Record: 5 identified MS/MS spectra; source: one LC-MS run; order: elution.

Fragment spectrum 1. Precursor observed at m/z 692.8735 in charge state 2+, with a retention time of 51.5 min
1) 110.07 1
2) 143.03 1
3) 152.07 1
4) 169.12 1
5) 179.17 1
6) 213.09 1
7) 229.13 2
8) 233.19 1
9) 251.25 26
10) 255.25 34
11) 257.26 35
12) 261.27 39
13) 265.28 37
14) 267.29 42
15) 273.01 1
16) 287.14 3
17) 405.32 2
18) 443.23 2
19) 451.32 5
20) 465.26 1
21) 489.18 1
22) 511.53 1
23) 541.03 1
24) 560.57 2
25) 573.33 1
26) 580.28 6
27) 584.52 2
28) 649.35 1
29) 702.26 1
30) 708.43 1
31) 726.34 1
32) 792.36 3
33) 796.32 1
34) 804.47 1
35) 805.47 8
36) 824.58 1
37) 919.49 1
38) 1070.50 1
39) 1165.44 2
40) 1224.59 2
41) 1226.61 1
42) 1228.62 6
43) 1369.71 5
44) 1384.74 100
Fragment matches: {"451.32": "y1 +K(+304.21)", "708.43": "y4 +DAA", "805.47": "y5 +P", "580.28": "b2 +(+304.21)-C(+57.02)D", "792.36": "b4 +PD"}
Best hit: (+304.21)-C(+57.02)DPDAAK(+304.21) (highly likely, 90%)
Intensity explained: 6%
Bonds covered: 4 of 6

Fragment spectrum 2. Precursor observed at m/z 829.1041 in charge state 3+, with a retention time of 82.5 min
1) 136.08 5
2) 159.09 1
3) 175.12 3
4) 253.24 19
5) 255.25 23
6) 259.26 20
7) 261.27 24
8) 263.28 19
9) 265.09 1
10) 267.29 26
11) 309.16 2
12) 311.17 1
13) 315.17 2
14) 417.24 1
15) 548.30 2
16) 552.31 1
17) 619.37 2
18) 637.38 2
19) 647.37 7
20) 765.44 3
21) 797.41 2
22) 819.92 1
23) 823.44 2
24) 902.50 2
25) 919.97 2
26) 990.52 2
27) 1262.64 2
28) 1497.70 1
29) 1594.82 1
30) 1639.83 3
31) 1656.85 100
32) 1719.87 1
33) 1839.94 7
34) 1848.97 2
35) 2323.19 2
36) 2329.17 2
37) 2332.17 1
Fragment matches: {"637.38": "y3 +EGK(+304.21)", "765.44": "y4 +Q", "902.50": "y5 +H", "1262.64": "y8 +C(+57.02)IS", "919.97": "y14^2", "647.37": "b3 +(+304.21)-ENV", "619.37": "a3"}
Best hit: (+304.21)-ENVPPGPEVC(+57.02)ISHQEGK(+304.21) (highly likely, 90%)
Intensity explained: 7%
Bonds covered: 5 of 16
Protein: LIM domain and actin binding 1 (Lima1, G3HX69)
Protein positions: 307-323

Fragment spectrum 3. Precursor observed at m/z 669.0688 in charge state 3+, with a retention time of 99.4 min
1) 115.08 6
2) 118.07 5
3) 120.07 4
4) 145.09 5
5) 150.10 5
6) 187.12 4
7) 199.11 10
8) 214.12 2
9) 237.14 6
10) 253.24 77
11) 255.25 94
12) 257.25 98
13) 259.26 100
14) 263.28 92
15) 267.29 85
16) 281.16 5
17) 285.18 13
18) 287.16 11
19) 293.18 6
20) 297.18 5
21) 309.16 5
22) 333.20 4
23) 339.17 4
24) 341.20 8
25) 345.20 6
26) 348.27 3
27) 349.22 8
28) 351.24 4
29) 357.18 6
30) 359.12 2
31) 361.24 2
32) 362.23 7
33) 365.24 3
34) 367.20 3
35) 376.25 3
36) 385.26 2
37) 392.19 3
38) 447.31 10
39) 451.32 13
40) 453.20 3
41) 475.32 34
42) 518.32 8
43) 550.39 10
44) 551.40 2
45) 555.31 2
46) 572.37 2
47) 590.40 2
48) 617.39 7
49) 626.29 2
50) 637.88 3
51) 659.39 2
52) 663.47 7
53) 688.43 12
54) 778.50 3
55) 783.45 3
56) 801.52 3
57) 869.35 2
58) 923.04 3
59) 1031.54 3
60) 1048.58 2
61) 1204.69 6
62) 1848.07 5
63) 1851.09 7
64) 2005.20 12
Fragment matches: {"1204.69": "y7", "659.39": "y8^2 +L", "376.25": "b1 +(+304.21)-A", "518.32": "b3 +AA", "617.39": "b4 +V", "688.43": "b5 +A", "801.52": "b6 +L", "590.40": "y2-17", "2005.20": "parent"}
Best hit: (+304.21)-AAAVALPEEELK(+304.21)R (highly likely, 90%)
Intensity explained: 6%
Bonds covered: 5 of 12

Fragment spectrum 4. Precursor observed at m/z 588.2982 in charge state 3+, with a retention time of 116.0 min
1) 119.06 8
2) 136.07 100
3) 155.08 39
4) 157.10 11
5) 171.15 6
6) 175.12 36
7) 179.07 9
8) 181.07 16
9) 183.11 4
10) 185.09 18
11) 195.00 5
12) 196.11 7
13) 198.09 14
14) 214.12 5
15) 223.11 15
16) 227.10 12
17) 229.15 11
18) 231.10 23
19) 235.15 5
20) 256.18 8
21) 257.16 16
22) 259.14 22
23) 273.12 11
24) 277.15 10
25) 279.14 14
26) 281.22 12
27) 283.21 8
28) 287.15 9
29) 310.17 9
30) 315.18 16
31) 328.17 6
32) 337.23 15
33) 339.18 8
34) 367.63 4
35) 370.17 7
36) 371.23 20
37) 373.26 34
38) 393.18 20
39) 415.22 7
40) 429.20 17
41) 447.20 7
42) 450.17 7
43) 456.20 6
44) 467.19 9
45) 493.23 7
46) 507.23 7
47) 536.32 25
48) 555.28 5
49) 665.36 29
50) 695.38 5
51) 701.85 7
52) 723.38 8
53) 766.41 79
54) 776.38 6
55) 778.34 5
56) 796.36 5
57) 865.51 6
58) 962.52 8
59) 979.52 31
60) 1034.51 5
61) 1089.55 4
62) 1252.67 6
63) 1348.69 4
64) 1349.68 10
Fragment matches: {"175.12": "y1 +R", "373.26": "y3 +VV", "536.32": "y4 +Y", "665.36": "y5 +E", "766.41": "y6 +T", "979.52": "y8 +NV", "1348.69": "y12", "415.22": "b4", "256.18": "y2-18", "257.16": "y2-17", "155.08": "int PG", "157.10": "int SP-28", "185.09": "int SP", "214.12": "int NV", "231.10": "int TE", "273.12": "int GSQ", "370.17": "int PGSQ", "493.23": "int VTEY", "136.07": "immonium Y"}
Best hit: (+42.01)-ATLSPGSQNVTEYVVR (highly likely, 90%)
Intensity explained: 54%
Bonds covered: 7 of 15
Protein: Transcription initiation factor IIF subunit alpha (Gtf2f1, G3HCK7)
Protein positions: 2-17

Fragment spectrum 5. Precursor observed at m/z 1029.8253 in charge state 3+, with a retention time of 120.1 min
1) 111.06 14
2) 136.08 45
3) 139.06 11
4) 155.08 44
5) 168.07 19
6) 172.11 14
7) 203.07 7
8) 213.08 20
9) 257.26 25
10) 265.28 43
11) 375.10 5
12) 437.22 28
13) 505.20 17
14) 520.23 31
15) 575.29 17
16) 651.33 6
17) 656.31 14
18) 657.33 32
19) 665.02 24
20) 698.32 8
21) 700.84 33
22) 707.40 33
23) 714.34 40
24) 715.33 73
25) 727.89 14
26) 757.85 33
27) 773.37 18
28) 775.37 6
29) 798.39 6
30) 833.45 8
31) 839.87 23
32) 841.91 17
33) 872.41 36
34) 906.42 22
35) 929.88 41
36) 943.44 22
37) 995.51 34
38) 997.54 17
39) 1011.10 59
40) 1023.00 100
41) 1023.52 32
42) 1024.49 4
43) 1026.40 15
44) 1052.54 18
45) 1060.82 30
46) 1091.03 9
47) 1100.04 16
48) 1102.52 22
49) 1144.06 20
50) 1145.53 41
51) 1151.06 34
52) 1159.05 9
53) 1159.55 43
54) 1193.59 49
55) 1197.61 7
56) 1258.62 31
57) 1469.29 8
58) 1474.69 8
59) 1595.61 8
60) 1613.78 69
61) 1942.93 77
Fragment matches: {"520.23": "y4", "714.34": "y6 +PP", "872.41": "y8 +TG", "943.44": "y9 +A", "1145.53": "y11 +TT", "1258.62": "y12 +I", "1474.69": "y14 +SE", "995.51": "b7", "1052.54": "b8 +G", "1613.78": "b13", "1942.93": "b16 +SEI", "136.08": "immonium Y"}
Best hit: (+304.21)-ALNDGGYGPYSDVSEITTATGPPGQC(+57.02)R (highly likely, 90%)
Intensity explained: 28%
Bonds covered: 9 of 26

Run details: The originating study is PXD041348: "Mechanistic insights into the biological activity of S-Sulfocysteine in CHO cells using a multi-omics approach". The sample derives from Cricetulus griseus. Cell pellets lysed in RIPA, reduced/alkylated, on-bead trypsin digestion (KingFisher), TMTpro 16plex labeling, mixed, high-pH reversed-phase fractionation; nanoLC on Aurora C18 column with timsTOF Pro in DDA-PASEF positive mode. Recorded for this sample: run type: fraction series; strain: CHO-K1 GS; material: cells; extract: tryptic peptides, high pH reversed-phase fraction; fraction: fraction 2. The proteins had been digested by trypsin. Instrument = timsTOF Pro.